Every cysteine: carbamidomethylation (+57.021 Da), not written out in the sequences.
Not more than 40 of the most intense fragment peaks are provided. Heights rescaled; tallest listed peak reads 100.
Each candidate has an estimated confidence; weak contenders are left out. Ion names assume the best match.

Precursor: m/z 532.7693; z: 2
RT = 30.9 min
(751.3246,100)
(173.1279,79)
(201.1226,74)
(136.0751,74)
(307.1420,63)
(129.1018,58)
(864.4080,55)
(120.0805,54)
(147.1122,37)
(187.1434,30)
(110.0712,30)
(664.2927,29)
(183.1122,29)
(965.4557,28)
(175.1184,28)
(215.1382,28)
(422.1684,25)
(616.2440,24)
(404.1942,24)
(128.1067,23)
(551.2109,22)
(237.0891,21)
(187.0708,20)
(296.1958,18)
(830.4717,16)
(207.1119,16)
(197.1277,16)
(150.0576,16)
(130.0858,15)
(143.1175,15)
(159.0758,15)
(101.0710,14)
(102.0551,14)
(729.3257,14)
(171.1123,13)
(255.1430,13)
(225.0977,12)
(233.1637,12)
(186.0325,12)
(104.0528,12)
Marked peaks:
147.1122	y1 +K
307.1420	y2 +C
422.1684	y3 +D
551.2109	y4 +E
664.2927	y5 +L
751.3246	y6 +S
864.4080	y7 +I
965.4557	y8 +T
201.1226	b2 +VT
129.1018	y1-H2O
130.0858	y1-NH3
183.1122	b2-H2O
296.1958	b3-H2O
173.1279	a2
187.1434	internal TI-CO
197.1277	internal TI-H2O
215.1382	internal TI
102.0551	immonium E
Proposed peptide: VTISLEDCK
Est. probability: 0.99
Not ruled out: none
Modifications: only the fixed ones; Monoisotopic mass: 1063.5220 Da; Matched intensity: 60%; Backbone bonds with an ion: 8 of 8; Source protein: Prostaglandin E synthase 3-like (LOC116299501, A0A6P8IA38); Position in protein: 20-28; Neutral mass: 1063.524 Da; Termini: one end was not made by the enzyme

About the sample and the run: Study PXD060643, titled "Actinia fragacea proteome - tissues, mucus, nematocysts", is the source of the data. The sample was obtained from Actinia fragacea. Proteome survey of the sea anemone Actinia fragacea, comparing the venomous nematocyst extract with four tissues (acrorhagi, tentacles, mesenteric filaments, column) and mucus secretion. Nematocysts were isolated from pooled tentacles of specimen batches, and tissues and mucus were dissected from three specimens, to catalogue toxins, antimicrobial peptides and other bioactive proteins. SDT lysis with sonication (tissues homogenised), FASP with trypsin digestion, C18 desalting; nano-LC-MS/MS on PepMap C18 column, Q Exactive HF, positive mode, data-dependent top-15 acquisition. The sample: extract: SDT buffer protein extract, trypsin digest. For digestion, trypsin was used. The measurements were made on Q Exactive HF.